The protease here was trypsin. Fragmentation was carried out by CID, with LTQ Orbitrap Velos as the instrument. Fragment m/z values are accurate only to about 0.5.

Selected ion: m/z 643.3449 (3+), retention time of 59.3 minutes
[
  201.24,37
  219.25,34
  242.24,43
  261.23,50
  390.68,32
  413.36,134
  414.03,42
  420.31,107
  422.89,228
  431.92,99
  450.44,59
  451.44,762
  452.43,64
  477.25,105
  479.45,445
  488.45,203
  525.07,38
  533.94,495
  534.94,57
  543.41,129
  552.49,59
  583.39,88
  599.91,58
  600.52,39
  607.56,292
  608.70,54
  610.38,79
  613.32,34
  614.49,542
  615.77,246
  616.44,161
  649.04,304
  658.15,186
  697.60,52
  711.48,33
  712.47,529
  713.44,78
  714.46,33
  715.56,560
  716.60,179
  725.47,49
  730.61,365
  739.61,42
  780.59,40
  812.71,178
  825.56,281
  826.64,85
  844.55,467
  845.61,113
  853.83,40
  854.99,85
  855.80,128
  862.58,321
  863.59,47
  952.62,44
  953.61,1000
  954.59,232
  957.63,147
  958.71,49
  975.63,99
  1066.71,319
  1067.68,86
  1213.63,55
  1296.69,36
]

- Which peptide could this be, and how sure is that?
  (+304.21)-DYELQLM(+15.99)TYK(+304.21)
Estimated probability: 99%
Alternative assignments: -

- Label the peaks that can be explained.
  413.36 → b4²⁺
420.31 → b1
431.92 → y4²⁺
451.44 → y1
452.43 → y1 isotope
477.25 → b5²⁺
479.45 → y5-H2O²⁺
488.45 → y5²⁺
525.07 → b6-H2O²⁺
533.94 → b6²⁺
543.41 → y6-H2O²⁺
552.49 → y6²⁺
583.39 → b2
599.91 → y7-H2O²⁺
607.56 → b7²⁺
614.49 → y2
649.04 → b8-H2O²⁺
658.15 → b8²⁺
697.60 → y3-H2O
712.47 → b3
713.44 → b3 isotope
715.56 → y3
716.60 → y3 isotope
730.61 → b9-H2O²⁺
739.61 → b9²⁺
825.56 → b4
826.64 → b4 isotope
844.55 → y4-H2O
845.61 → y4-H2O isotope
862.58 → y4
863.59 → y4 isotope
953.61 → b5
954.59 → b5 isotope
957.63 → y5-H2O
958.71 → y5-H2O isotope
975.63 → y5
1066.71 → b6
1067.68 → b6 isotope
1213.63 → b7
1296.69 → b8-H2O

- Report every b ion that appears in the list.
  b1, b2, b3, b4, b5, b6, b7, b8 and b9.